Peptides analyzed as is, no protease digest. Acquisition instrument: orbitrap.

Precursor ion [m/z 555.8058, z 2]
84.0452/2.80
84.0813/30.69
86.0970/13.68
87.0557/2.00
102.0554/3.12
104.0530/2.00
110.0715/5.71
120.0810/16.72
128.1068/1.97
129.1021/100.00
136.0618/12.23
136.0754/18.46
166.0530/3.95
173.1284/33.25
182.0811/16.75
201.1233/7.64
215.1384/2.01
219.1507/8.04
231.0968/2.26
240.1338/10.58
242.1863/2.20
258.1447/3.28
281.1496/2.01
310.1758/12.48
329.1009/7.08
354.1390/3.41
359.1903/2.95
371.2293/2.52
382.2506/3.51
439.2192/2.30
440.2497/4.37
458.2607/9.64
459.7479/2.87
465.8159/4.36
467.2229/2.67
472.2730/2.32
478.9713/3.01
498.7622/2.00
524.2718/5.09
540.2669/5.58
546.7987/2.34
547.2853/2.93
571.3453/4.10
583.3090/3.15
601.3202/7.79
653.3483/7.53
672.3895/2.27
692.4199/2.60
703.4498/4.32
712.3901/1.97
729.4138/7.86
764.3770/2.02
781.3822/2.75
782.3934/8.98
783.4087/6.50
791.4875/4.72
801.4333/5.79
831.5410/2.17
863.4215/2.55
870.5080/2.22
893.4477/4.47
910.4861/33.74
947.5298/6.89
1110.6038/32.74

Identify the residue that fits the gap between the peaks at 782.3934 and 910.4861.
The observed gap, 128.0927, agrees with the residue mass of lysine (K), 128.0950.

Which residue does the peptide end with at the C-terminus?
Tyrosine (Y)

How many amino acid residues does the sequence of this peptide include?
9 residues long.

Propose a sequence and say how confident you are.
SLKEITEKY
Confidence in the match: 99%

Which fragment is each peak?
[(84.0452, "imm E-H2O"), (84.0813, "imm K-NH3"), (86.0970, "imm L/I"), (102.0554, "imm E"), (136.0754, "imm Y"), (173.1284, "a2"), (182.0811, "y1"), (201.1233, "b2"), (310.1758, "y2"), (359.1903, "int(TEK)"), (371.2293, "int(LKE)"), (439.2192, "y3"), (440.2497, "b4-H2O"), (458.2607, "b4"), (472.2730, "int(KEIT)"), (540.2669, "y4"), (546.7987, "prec-H2O++"), (571.3453, "b5"), (653.3483, "y5"), (672.3895, "b6"), (764.3770, "y6-H2O"), (782.3934, "y6"), (801.4333, "b7"), (910.4861, "y7"), (1110.6038, "prec")]

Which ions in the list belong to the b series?
b2, b4, b5, b6 and b7.

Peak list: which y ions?
y1, y2, y3, y4, y5, y6 and y7.

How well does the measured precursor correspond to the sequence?
The expected m/z is 555.8057, making the error +0.2 ppm.

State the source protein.
Peroxisomal biogenesis factor 19 (PEX19, P40855), residues 191 to 199.